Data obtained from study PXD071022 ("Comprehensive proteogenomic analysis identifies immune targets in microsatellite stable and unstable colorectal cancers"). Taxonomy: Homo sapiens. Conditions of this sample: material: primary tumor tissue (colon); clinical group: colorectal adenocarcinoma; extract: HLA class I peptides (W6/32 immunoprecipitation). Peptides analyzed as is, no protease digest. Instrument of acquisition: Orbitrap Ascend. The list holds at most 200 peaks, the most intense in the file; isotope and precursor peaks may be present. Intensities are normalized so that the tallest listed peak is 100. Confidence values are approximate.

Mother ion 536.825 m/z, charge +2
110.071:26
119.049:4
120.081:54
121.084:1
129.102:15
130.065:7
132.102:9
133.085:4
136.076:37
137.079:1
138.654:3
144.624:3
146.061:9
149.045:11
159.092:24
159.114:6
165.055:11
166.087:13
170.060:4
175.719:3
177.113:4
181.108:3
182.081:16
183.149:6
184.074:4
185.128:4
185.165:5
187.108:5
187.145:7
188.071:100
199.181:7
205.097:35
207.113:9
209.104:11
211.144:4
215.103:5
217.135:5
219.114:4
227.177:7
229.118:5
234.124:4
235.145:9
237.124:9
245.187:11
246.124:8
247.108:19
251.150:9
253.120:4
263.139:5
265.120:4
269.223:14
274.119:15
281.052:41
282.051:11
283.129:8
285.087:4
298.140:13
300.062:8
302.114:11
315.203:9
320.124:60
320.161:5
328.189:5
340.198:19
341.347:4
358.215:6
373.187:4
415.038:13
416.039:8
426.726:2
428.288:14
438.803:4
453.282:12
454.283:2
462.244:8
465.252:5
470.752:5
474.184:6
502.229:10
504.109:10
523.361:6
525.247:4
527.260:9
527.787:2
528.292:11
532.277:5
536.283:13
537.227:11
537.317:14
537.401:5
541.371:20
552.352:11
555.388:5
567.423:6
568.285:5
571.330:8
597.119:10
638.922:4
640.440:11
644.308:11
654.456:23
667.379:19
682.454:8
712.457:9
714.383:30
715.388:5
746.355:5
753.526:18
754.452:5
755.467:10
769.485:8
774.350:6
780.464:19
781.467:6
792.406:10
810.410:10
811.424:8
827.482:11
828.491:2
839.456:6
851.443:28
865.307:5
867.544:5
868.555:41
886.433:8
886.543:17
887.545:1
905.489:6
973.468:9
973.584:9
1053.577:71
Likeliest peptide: VSKILIVDW, almost certain, 99%
Mods: none | Chemical formula: C52H85N11O13 | Monoisotopic mass: 1071.6328 Da | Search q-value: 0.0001 | From protein: Histone deacetylase 4 (HDAC4, P56524) | Protein positions: 831-839 | Species: Homo sapiens | Measured neutral mass: 1071.635 Da | Order taken from the database: V1-S2
Peak identities: 159.092 [Imm-W], 159.114 [a2], 187.108 [b2], 205.097 [y1], 302.114 [y2-H2O], 315.203 [b3], 320.124 [y2], 328.189 [int(IVD)], 428.288 [b4], 523.361 [b5-H2O], 532.277 [y4], 541.371 [b5], 654.456 [b6], 753.526 [b7], 868.555 [b8], 886.543 [y7], 887.545 [y7 isotope]